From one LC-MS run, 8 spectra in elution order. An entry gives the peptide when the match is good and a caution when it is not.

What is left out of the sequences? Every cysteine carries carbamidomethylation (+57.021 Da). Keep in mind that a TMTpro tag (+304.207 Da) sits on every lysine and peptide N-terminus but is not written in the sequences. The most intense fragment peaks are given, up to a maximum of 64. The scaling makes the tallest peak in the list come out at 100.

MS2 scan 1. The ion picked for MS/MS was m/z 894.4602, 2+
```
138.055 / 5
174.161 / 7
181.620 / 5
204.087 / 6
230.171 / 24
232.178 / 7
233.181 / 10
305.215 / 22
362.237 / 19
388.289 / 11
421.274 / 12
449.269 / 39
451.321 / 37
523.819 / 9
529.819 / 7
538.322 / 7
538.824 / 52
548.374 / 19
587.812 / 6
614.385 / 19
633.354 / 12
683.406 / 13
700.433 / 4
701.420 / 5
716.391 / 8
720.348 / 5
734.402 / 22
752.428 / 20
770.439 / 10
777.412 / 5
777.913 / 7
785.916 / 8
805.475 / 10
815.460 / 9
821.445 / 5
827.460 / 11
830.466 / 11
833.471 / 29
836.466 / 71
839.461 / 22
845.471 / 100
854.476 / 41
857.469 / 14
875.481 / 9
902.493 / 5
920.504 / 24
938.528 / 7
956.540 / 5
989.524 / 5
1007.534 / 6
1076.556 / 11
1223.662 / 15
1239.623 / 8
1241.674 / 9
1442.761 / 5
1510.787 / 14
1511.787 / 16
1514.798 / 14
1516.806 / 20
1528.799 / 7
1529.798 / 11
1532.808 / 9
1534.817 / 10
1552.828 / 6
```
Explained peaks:
| m/z | ion |
|---|---|
| 451.321 | y1 |
| 614.385 | y2 |
| 362.237 | b1 |
| 449.269 | b2 |
| 633.354 | b4 |
| 734.402 | b5 |
| 833.471 | b6 |
| 920.504 | b7 |
| 1007.534 | b8 |
| 683.406 | y3-H3PO4 |
| 770.439 | y4-H3PO4 |
| 857.469 | y5-H3PO4 |
| 956.540 | y6-H3PO4 |
| 1241.674 | y9-H3PO4 |
| 716.391 | b5-H2O |
| 815.460 | b6-H2O |
| 902.493 | b7-H2O |
| 989.524 | b8-H2O |
| 1076.556 | b9-H3PO4 |
| 1239.623 | b10-H3PO4 |
| 421.274 | a2 |
| 805.475 | a6 |
| 845.471 | parent-H3PO4 2+ |
| 305.215 | tag ion |
Proposed peptide: GSPSTVSSS[+79.9663]YK [0.80]; else GSPSTVSS[+79.9663]SYK [0.15]
The peaks do not settle the modification site.
Protein match: Neurofilament medium polypeptide (Nefm, P08553)

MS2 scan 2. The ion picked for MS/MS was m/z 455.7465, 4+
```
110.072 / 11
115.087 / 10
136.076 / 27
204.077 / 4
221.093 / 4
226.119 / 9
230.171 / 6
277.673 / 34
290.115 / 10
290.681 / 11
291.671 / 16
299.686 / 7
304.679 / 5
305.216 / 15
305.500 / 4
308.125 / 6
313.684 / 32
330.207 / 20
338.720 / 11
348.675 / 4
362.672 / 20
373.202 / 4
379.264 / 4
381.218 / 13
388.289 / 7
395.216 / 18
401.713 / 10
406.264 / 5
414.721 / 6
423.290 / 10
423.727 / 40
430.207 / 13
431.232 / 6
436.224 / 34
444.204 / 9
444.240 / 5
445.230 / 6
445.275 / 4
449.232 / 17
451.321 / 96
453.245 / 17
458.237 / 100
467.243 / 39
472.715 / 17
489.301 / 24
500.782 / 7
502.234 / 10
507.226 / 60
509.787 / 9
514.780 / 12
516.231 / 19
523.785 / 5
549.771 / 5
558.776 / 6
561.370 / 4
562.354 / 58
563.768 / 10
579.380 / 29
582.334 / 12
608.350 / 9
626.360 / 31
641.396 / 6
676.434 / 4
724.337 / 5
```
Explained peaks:
| m/z | ion |
|---|---|
| 451.321 | y1 |
| 579.380 | y2 |
| 676.434 | y3 |
| 338.720 | y3 2+ |
| 406.264 | b1 |
| 724.337 | b3 |
| 362.672 | b3 2+ |
| 444.204 | b4 2+ |
| 472.715 | b5 2+ |
| 516.231 | b6 2+ |
| 561.370 | y2-H2O |
| 562.354 | y2-NH3 |
| 330.207 | y3-NH3 2+ |
| 608.350 | y8-H2O 2+ |
| 489.301 | b2-H3PO4 |
| 626.360 | b3-H3PO4 |
| 313.684 | b3-H3PO4 2+ |
| 395.216 | b4-H3PO4 2+ |
| 423.727 | b5-H3PO4 2+ |
| 467.243 | b6-H3PO4 2+ |
| 507.226 | b6-H2O 2+ |
| 523.785 | b7-H3PO4 2+ |
| 563.768 | b7-H2O 2+ |
| 221.093 | internal-YG |
| 226.119 | internal-PQ |
| 290.115 | internal-YGS-H2O |
| 308.125 | internal-YGS |
| 110.072 | imm H |
| 136.076 | imm Y |
| 305.216 | tag ion |
Proposed peptide: TT[+79.9663]HYGSLPQK [0.95]
Modifications: phosphorylation on T2
Monoisotopic mass: 1818.9526 Da
Protein match: Myelin basic protein (Mbp, P04370)

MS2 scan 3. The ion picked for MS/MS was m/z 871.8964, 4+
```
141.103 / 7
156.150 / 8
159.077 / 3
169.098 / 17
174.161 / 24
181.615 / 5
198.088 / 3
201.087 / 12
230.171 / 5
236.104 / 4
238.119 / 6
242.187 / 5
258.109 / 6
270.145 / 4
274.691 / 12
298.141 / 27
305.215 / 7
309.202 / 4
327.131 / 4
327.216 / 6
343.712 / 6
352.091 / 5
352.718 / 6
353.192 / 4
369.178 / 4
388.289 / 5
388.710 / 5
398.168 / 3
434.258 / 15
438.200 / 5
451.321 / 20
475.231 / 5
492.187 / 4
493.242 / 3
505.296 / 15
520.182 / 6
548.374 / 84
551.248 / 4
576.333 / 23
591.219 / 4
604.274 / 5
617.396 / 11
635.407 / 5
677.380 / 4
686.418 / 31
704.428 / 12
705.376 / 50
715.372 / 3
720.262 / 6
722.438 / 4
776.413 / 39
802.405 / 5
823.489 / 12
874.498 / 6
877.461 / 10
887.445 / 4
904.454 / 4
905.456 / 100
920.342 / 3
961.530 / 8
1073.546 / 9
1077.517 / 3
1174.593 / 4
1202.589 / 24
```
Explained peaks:
| m/z | ion |
|---|---|
| 451.321 | y1 |
| 548.374 | y2 |
| 274.691 | y2 2+ |
| 715.372 | y3 |
| 802.405 | y4 |
| 1077.517 | y7 |
| 434.258 | b1 |
| 505.296 | b2 |
| 576.333 | b3 |
| 705.376 | b4 |
| 776.413 | b5 |
| 905.456 | b6 |
| 1073.546 | b8 |
| 1202.589 | b9 |
| 617.396 | y3-H3PO4 |
| 309.202 | y3-H3PO4 2+ |
| 704.428 | y4-H3PO4 |
| 352.718 | y4-H3PO4 2+ |
| 887.445 | b6-H2O |
| 677.380 | a4 |
| 877.461 | a6 |
| 1174.593 | a9 |
| 141.103 | internal-PA-CO |
| 159.077 | internal-AS |
| 169.098 | internal-PA |
| 201.087 | internal-AE |
| 258.109 | internal-AEG |
| 298.141 | internal-AEP |
| 352.091 | internal-PSS[+79.9663] |
| 369.178 | internal-AEPA |
| 520.182 | internal-PSS[+79.9663]PA |
| 591.219 | internal-PSS[+79.9663]PAA |
| 305.215 | tag ion |
Proposed peptide: EAAEAEPAEPSS[+79.9663]PAAEAEGASASSTSS[+79.9663]PK [0.55]; else EAAEAEPAEPS[+79.9663]SPAAEAEGASASSTSS[+79.9663]PK [0.10]; else EAAEAEPAEPSSPAAEAEGAS[+79.9663]ASSTSS[+79.9663]PK [0.10]
The peaks do not settle the modification site.

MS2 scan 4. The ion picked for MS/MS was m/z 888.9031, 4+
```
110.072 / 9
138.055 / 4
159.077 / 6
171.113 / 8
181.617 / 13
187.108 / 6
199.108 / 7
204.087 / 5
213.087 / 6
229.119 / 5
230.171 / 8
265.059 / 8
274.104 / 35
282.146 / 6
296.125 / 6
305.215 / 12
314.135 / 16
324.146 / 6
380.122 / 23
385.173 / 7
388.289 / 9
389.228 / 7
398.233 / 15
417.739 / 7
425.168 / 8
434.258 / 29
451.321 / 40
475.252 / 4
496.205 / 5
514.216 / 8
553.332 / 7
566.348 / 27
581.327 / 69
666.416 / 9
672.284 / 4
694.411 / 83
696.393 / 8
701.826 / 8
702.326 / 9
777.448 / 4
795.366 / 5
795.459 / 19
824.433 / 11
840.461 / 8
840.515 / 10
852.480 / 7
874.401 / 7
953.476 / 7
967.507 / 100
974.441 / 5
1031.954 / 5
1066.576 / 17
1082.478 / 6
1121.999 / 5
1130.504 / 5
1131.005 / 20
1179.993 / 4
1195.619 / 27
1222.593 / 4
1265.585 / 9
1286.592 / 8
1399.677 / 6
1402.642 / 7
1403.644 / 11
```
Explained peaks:
| m/z | ion |
|---|---|
| 451.321 | y1 |
| 566.348 | y2 |
| 824.433 | y4 |
| 953.476 | y5 |
| 434.258 | b1 |
| 581.327 | b2 |
| 694.411 | b3 |
| 795.459 | b4 |
| 852.480 | b5 |
| 967.507 | b6 |
| 1066.576 | b7 |
| 1195.619 | b8 |
| 1265.585 | y8-H3PO4 |
| 1402.642 | y9-H3PO4 |
| 701.826 | y9-H3PO4 2+ |
| 1130.504 | y17-H3PO4 2+ |
| 777.448 | b4-H2O |
| 553.332 | a2 |
| 666.416 | a3 |
| 159.077 | internal-TG |
| 171.113 | internal-PT-CO |
| 199.108 | internal-PT |
| 229.119 | internal-VE |
| 274.104 | internal-TGD |
| 296.125 | internal-PTD-H2O |
| 314.135 | internal-PTD |
| 324.146 | internal-WH |
| 385.173 | internal-PTDA |
| 514.216 | internal-PTDAE |
| 110.072 | imm H |
| 305.215 | tag ion |
| 702.326 | y9-H3PO4 2+ iso1 |
| 1403.644 | y9-H3PO4 iso1 |
Proposed peptide: EFITGDVEPTDAESAWHS[+79.9663]ENEEEDK [0.98]
Modifications: phosphorylation on S18
Monoisotopic mass: 3551.5750 Da
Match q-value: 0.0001
Protein match: Nucleosome assembly protein 1-like 4 (Nap1l4, Q78ZA7)

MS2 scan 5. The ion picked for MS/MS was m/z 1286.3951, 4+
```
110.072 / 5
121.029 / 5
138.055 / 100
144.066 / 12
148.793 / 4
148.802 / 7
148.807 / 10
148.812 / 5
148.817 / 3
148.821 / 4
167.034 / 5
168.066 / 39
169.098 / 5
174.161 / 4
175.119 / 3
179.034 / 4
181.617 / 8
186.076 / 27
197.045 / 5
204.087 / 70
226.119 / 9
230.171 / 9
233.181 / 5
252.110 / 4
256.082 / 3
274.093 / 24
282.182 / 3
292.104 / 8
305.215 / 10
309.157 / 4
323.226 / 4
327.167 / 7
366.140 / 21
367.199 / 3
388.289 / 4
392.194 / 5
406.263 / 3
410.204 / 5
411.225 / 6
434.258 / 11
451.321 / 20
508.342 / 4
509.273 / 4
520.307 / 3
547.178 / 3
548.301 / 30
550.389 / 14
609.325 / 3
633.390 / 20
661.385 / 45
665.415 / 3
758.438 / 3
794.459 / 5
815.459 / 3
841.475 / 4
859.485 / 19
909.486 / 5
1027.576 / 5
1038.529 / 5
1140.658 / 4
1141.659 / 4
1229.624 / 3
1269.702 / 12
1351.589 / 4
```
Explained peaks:
| m/z | ion |
|---|---|
| 451.321 | y1 |
| 550.389 | y2 |
| 665.415 | y3 |
| 794.459 | y4 |
| 909.486 | y5 |
| 1038.529 | y6 |
| 434.258 | b1 |
| 548.301 | b2 |
| 661.385 | b3 |
| 758.438 | b4 |
| 859.485 | b5 |
| 1027.576 | b7 |
| 1140.658 | b8 |
| 1269.702 | b9 |
| 841.475 | b5-H2O |
| 406.263 | a1 |
| 520.307 | a2 |
| 633.390 | a3 |
| 282.182 | internal-PAL |
| 309.157 | internal-PQT-H2O |
| 327.167 | internal-PQT |
| 367.199 | internal-PTPA |
| 411.225 | internal-PALE |
| 609.325 | internal-PTPALE |
| 110.072 | imm H |
| 305.215 | tag ion |
| 1141.659 | b8 iso1 |
Proposed peptide: ENIPTPALEPQTTVIHNPDGNKESTES[+79.9663]SNTTIEDEDVK [0.15]; else ENIPTPALEPQTTVIHNPDGNKES[+79.9663]TESSNTTIEDEDVK [0.15]; else ENIPTPALEPQTTVIHNPDGNKESTESS[+79.9663]NTTIEDEDVK [0.15]; else ENIPTPALEPQTTVIHNPDGNKESTESSNTT[+79.9663]IEDEDVK [0.10]
The peaks do not settle the modification site.

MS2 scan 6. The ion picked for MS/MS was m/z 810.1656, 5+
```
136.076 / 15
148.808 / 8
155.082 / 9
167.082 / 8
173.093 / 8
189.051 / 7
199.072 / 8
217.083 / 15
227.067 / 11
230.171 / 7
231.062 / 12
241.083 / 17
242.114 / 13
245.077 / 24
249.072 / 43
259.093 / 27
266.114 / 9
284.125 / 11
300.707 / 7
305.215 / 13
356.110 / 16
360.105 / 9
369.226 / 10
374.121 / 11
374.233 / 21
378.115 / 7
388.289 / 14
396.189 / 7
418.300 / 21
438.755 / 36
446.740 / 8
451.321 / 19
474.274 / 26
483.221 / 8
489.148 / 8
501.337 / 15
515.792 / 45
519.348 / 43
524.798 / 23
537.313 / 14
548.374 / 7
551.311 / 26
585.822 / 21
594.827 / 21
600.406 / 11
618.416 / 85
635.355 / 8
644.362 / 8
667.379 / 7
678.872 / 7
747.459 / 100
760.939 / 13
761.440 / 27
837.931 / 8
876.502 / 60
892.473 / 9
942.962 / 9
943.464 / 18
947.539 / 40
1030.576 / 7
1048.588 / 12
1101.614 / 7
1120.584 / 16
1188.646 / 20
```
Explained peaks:
| m/z | ion |
|---|---|
| 249.072 | y2 |
| 378.115 | y3 |
| 418.300 | b1 |
| 519.348 | b2 |
| 618.416 | b3 |
| 747.459 | b4 |
| 876.502 | b5 |
| 947.539 | b6 |
| 1048.588 | b7 |
| 231.062 | y2-H2O |
| 360.105 | y3-H2O |
| 489.148 | y4-H2O |
| 501.337 | b2-H2O |
| 600.406 | b3-H2O |
| 1030.576 | b7-H2O |
| 1101.614 | b8-H2O |
| 1188.646 | b9-H3PO4 |
| 155.082 | internal-AT-H2O |
| 173.093 | internal-AT |
| 199.072 | internal-SE-H2O |
| 217.083 | internal-SE |
| 227.067 | internal-DE-H2O |
| 241.083 | internal-EE-H2O |
| 245.077 | internal-DE |
| 259.093 | internal-EE |
| 356.110 | internal-DEE-H2O |
| 374.121 | internal-DEE |
| 667.379 | internal-SM[+15.9949]K |
| 305.215 | tag ion |
Proposed peptide: LTVEEATAS[+79.9663]VSEGGGLQGISM[+15.9949]KDSDEEDEEDD [0.85]
Modifications: phosphorylation on S9 and oxidation on M21
Monoisotopic mass: 4045.7856 Da
Protein match: Calcium-dependent secretion activator 1 (Cadps, Q80TJ1)

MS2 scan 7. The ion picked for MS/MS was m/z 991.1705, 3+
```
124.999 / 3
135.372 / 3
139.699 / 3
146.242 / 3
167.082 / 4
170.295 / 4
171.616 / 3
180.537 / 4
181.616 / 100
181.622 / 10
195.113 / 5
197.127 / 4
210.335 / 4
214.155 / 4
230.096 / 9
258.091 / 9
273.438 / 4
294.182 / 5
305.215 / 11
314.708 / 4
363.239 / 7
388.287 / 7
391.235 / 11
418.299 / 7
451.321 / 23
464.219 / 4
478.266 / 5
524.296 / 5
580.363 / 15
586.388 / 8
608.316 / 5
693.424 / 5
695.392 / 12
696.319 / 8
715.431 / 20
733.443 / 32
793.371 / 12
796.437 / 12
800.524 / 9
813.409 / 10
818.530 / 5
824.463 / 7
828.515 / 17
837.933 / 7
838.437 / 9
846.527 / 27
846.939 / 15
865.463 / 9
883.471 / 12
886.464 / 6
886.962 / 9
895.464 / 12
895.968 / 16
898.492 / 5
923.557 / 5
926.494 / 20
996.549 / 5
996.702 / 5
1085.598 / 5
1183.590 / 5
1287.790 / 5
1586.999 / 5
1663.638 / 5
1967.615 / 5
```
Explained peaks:
| m/z | ion |
|---|---|
| 451.321 | y1 |
| 580.363 | y2 |
| 695.392 | y3 |
| 796.437 | y4 |
| 883.471 | y5 |
| 996.549 | y6 |
| 418.299 | b1 |
| 813.409 | b4 |
| 926.494 | b5 |
| 865.463 | y5-H2O |
| 586.388 | b3-H3PO4 |
| 715.431 | b4-H3PO4 |
| 828.515 | b5-H3PO4 |
| 1085.598 | b7-H3PO4 |
| 294.182 | internal-PPV |
| 391.235 | internal-PPPV |
| 478.266 | internal-PPPVS |
| 305.215 | tag ion |
Proposed peptide: LS[+79.9663]VEIPCPPPVSEADLSTDEK [0.99]
Modifications: phosphorylation on S2
Monoisotopic mass: 2970.4794 Da
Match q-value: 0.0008
Protein match: Microtubule-associated protein 2 (Map2, P20357)

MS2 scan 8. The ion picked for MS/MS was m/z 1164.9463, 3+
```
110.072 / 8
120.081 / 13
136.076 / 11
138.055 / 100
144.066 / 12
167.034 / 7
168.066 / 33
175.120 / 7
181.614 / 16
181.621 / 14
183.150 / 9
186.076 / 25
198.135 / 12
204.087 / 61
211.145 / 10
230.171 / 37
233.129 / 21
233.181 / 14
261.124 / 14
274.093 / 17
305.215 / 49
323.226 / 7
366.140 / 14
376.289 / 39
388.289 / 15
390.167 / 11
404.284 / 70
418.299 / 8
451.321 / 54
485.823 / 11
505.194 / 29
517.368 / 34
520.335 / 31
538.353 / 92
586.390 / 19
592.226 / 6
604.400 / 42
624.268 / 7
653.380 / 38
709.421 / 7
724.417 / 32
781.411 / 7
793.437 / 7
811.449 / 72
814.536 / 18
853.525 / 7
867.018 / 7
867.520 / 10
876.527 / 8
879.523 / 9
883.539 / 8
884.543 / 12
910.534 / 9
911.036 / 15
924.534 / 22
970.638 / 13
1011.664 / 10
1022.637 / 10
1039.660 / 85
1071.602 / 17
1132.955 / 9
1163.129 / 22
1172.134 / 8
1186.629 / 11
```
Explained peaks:
| m/z | ion |
|---|---|
| 451.321 | y1 |
| 538.353 | y2 |
| 653.380 | y3 |
| 724.417 | y4 |
| 811.449 | y5 |
| 924.534 | y6 |
| 1071.602 | y7 |
| 1186.629 | y8 |
| 404.284 | b1 |
| 517.368 | b2 |
| 604.400 | b3 |
| 814.536 | b5 |
| 970.638 | b6 |
| 485.823 | b6 2+ |
| 793.437 | y5-H2O |
| 586.390 | b3-H2O |
| 1039.660 | b7-H3PO4 |
| 867.018 | b14-H3PO4 2+ |
| 910.534 | b15-H3PO4 2+ |
| 376.289 | a1 |
| 183.150 | internal-PL-CO |
| 211.145 | internal-PL |
| 233.129 | internal-PY-CO |
| 261.124 | internal-PY |
| 390.167 | internal-PYE |
| 505.194 | internal-PYED |
| 120.081 | imm F |
| 136.076 | imm Y |
| 305.215 | tag ion |
| 867.520 | b14-H3PO4 2+ iso1 |
| 911.036 | b15-H3PO4 2+ iso1 |
Proposed peptide: VLSPLRS[+79.9663]PPLLGSESPYEDFLSADSK [0.95]
Modifications: phosphorylation on S7
Monoisotopic mass: 3491.8086 Da
Protein match: Microtubule-associated protein 1B (Map1b, P14873)

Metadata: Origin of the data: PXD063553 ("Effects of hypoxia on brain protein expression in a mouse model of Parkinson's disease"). Sampled organism(s): Mus musculus. Digested with trypsin. Fragmentation was carried out by HCD.